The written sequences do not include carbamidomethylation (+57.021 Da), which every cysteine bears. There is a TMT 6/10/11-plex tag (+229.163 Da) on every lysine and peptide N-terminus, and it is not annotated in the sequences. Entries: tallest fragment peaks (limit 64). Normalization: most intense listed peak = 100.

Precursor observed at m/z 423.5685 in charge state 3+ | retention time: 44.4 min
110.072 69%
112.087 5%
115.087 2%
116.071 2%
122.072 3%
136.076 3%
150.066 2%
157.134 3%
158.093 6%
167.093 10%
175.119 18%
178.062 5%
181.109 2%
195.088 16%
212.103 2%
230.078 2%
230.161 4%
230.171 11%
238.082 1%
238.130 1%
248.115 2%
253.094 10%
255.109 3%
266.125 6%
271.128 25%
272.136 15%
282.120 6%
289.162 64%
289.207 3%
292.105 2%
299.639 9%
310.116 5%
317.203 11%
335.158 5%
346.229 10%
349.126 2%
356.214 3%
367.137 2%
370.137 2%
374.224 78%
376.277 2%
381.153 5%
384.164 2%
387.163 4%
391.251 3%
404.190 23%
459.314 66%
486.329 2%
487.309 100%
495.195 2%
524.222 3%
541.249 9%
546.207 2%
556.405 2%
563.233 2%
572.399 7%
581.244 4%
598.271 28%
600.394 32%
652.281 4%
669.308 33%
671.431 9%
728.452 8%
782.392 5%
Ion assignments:
- 110.072: H immonium
- 112.087: R-17 immonium
- 158.093: y1-17
- 167.093: internal GH-28
- 175.119: y1
- 195.088: internal GH
- 230.078: internal DN
- 230.171: intact tag
- 253.094: internal HD
- 266.125: internal AGH
- 271.128: y4(2+)
- 272.136: y2-17
- 289.162: y2
- 289.207: a1
- 299.639: y5(2+)
- 310.116: internal GHD
- 317.203: b1
- 335.158: y6(2+)
- 346.229: a2
- 356.214: b2-18
- 367.137: internal HDN
- 374.224: b2
- 381.153: internal AGHD
- 387.163: y3-17
- 404.190: y3
- 459.314: a3
- 487.309: b3
- 524.222: y4-17
- 541.249: y4
- 572.399: a4
- 581.244: y5-17
- 598.271: y5
- 600.394: b4
- 652.281: y6-17
- 669.308: y6
- 671.431: b5
- 728.452: b6
- 782.392: y7
Leading candidate: SGILAGHDNR
Assignment confidence: confident
Modifications: only the fixed ones
Calculated mass: 1267.6836 Da
Precursor error: +0.1 ppm
Explained intensity: 92%
Precursor neutral mass: 1267.684 Da

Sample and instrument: The sample material stems from Drosophila melanogaster. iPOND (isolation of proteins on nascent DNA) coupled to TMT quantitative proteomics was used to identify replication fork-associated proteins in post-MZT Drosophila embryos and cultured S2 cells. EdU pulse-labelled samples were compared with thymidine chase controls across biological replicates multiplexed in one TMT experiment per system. Sample conditions: extract: iPOND streptavidin pull-down of EdU-labelled nascent chromatin; multiplexed conditions: EdU pulse and thymidine chase replicates. The peptides come from proteins digested with trypsin. Fragmentation technique: HCD.